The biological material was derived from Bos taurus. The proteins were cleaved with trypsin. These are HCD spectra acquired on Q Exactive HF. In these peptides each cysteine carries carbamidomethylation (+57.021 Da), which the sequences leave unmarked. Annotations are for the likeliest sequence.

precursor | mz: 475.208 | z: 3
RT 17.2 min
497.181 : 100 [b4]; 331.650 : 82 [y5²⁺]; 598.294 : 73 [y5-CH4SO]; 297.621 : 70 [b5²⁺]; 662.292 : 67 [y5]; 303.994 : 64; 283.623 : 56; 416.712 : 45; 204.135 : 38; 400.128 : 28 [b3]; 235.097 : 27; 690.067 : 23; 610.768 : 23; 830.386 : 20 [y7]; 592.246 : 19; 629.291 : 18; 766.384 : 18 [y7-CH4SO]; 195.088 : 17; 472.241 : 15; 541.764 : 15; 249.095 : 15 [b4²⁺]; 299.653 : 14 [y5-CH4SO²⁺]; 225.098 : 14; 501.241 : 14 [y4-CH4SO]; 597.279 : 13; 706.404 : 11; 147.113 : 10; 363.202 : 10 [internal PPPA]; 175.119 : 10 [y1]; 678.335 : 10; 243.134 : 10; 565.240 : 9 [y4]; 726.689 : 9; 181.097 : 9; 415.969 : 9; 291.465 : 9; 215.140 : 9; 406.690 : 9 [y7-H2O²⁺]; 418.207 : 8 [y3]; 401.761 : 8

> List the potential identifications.
1) HM(ox)DPPPAPM(ox)QDR (confidence 99%)

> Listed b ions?
b3, b4 and b5.